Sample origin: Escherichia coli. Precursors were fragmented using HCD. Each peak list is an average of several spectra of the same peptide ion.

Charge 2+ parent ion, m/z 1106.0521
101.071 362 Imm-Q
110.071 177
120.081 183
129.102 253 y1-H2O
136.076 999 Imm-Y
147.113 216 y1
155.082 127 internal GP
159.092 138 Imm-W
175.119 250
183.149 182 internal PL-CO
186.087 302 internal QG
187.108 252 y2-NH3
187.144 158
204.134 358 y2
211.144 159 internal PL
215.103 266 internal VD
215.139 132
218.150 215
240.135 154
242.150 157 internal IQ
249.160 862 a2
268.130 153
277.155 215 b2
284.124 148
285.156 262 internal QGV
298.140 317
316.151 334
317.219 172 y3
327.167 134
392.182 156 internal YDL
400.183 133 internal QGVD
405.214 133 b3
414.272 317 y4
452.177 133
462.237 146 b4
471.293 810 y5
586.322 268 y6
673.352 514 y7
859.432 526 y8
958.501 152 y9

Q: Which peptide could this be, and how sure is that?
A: YIQGVDSVYDLVWSDGPLGK (prob. 0.99)

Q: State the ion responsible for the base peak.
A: The annotation at m/z 136.076 is Imm-Y, which stands for the immonium ion of tyrosine.

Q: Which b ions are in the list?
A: b2, b3 and b4.